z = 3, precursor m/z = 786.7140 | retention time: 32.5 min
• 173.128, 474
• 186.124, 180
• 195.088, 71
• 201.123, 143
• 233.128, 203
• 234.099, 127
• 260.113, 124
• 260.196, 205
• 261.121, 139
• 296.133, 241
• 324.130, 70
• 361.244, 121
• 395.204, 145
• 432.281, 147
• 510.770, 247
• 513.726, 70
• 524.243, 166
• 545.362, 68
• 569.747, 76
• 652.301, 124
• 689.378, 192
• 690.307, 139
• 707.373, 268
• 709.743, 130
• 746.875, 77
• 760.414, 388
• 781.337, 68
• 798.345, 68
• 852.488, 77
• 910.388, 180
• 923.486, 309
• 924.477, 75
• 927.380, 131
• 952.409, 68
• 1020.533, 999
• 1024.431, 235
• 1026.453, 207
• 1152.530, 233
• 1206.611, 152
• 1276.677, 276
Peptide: TVGHEQEEGGKWPYAGTAEAIK, 99%
Modified residues: none
Elemental formula: C104H156N28O35
Theoretical neutral mass: 2357.1288 Da
Precursor mass error: -3.7 ppm
Matched intensity: 66%
Source protein: Glutamine amidotransferase-like class 1 domain-containing protein 3, mitochondrial (GATD3, P0DPI2)
Location: 193-214
Taxon: Homo sapiens
Residues the ladder does not order: T1-V2, G3-H4, G16-A20, I21-K22
Assigned peaks: 173.128 (a2); 186.124 (int GK); 195.088 (int GH); 201.123 (b2); 233.128 (int PY-CO); 260.196 (y2); 261.121 (int PY); 324.130 (int GHE); 395.204 (b4); 510.770 (y10^2); 524.243 (b5); 652.301 (b6); 689.378 (y7); 760.414 (y8); 781.337 (b7); 910.388 (b8); 923.486 (y9); 1020.533 (y10); 1024.431 (b10); 1152.530 (b11); 1206.611 (y11)

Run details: Organism: Homo sapiens. Sample conditions: clinical group: rheumatoid arthritis; material: CD14+ monocytes; treatment: tocilizumab; time: 4 months; method: LC-MS/MS Q Exactive. Method used for fragmentation: HCD.